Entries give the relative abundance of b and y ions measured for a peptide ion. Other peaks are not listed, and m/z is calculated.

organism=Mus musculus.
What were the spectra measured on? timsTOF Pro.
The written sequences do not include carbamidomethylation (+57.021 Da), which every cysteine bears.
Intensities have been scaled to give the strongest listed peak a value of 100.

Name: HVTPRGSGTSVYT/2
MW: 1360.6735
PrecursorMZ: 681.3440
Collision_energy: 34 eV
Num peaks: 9
338.182 100 b3
648.358 17 b6
735.390 11 b7
771.352 47 y8
893.459 44 b9
927.453 48 y9
980.491 45 b10
1024.506 47 y10
1079.559 53 b11

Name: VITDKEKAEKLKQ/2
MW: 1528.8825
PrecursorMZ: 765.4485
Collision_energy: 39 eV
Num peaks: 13
388.255 35 y3
429.234 100 b4
516.350 59 y4
557.329 53 b5
645.393 59 y5
686.372 23 b6
716.430 44 y6
814.467 52 b7
844.525 37 y7
885.504 25 b8
973.568 27 y8
1014.547 44 b9
1101.663 45 y9

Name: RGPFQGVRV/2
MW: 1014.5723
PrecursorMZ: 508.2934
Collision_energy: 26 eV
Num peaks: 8
430.277 23 y4
458.251 32 b4
586.310 27 b5
643.331 49 b6
705.404 11 y6
742.399 100 b7
802.457 67 y7
859.478 43 y8

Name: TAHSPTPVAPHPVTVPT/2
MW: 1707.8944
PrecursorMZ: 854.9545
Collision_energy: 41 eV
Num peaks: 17
310.151 52 b3
316.187 20 y3
397.183 100 b4
417.234 12 y4
494.236 11 b5
516.303 6 y5
595.283 28 b6
613.356 30 y6
692.336 8 b7
750.414 15 y7
791.405 26 b8
847.467 19 y8
862.442 24 b9
918.504 11 y9
959.495 11 b10
1017.573 8 y10
1096.553 33 b11

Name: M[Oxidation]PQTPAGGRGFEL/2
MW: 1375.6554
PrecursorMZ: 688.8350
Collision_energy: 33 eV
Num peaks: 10
373.154 40 b3
474.202 85 b4
571.254 48 b5
642.292 61 b6
678.357 55 y6
699.313 22 b7
735.378 100 y7
806.416 56 y8
903.468 67 y9
1004.516 18 y10